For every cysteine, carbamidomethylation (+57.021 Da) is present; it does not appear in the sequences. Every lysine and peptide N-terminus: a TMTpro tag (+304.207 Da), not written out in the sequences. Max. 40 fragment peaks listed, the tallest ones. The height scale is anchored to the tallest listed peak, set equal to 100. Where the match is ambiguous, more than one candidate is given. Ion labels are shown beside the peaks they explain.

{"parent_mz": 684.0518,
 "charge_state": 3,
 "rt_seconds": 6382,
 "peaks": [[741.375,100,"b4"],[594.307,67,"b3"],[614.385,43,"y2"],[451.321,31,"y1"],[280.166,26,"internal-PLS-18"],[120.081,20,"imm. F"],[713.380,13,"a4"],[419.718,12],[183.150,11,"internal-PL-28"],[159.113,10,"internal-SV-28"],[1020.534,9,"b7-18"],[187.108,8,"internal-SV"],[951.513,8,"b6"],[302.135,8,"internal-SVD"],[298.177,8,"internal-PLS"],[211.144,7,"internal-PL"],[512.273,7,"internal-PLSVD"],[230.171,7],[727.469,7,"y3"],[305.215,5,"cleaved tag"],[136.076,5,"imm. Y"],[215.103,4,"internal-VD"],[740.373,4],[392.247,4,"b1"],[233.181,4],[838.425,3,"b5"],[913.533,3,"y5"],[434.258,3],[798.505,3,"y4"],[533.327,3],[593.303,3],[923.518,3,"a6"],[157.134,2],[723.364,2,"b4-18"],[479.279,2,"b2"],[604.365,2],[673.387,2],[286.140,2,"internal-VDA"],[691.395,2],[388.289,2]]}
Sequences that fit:
#1 SSDFPLSVDAIYK: 99%
Modifications: only the fixed ones; Formula: C82[13C]14H150N16[15N]4O28; Calculated monoisotopic mass: 2049.1280 Da; Precursor error: +2.7 ppm; Matched intensity: 90%; Backbone bonds with an ion: 11 of 12; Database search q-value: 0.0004; Neutral mass: 2049.134 Da; Residues the ladder does not order: S7-V8

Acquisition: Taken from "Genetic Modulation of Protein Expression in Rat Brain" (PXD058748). The sample under study is from Rattus norvegicus. Experimental condition: material: whole brain. The protease used was trypsin. Measured on Orbitrap Fusion (HCD).